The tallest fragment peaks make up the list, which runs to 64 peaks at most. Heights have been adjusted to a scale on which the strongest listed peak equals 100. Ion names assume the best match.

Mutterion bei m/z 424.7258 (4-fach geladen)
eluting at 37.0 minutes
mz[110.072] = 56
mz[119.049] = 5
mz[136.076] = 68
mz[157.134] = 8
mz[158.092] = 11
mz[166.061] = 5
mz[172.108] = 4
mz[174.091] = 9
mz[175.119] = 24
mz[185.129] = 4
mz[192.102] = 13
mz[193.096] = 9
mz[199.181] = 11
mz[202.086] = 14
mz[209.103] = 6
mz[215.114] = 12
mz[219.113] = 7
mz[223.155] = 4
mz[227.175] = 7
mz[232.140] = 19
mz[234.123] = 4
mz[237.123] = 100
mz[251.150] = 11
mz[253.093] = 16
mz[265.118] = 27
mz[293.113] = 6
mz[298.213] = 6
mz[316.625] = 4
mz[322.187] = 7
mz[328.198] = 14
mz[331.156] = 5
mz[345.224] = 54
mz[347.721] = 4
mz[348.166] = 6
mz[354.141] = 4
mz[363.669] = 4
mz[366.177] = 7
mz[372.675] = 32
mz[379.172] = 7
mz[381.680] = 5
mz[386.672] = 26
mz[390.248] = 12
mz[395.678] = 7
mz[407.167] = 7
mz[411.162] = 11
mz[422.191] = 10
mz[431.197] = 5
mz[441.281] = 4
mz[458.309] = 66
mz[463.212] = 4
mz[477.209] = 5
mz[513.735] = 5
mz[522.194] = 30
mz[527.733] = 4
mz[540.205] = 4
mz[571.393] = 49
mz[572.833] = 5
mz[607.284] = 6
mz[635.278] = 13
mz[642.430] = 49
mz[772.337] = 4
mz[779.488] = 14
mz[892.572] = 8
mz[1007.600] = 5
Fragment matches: y1 at 175.119; y2 at 232.140; y3 at 345.224; y4 at 458.309; y5 at 571.393; y6 at 642.430; y7 at 779.488; y7++ at 390.248; y8 at 892.572; y9 at 1007.600; y10++ at 572.833; b2 at 265.118; b9++ at 527.733; y1-NH3 at 158.092; y2-NH3 at 215.114; y3-NH3 at 328.198; y4-NH3 at 441.281; a2 at 237.123; int AL-CO at 157.134; int AL at 185.129; int LI-CO at 199.181; int HA at 209.103; int IH-CO at 223.155; int LI at 227.175; int IH at 251.150; int HD at 253.093; int YE at 293.113; int ALI at 298.213; int IHA at 322.187; int THD at 354.141; int HDI at 366.177; int GTHD at 411.162; immonium H at 110.072; immonium Y at 136.076
Best match: TYEGTHDIHALILGR
Probability correct: 0.99
Modified residues: none
Calculated mass: 1694.8740 Da
Precursor error: +0.0 ppm
Explained intensity: 73%
Backbone bonds with an ion: 11 of 14
Organism: Homo sapiens
Neutral mass: 1694.874 Da
Order taken from the database: T1-Y2, E3-T5

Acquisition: Sample: Homo sapiens. The peptide ions were fragmented by HCD.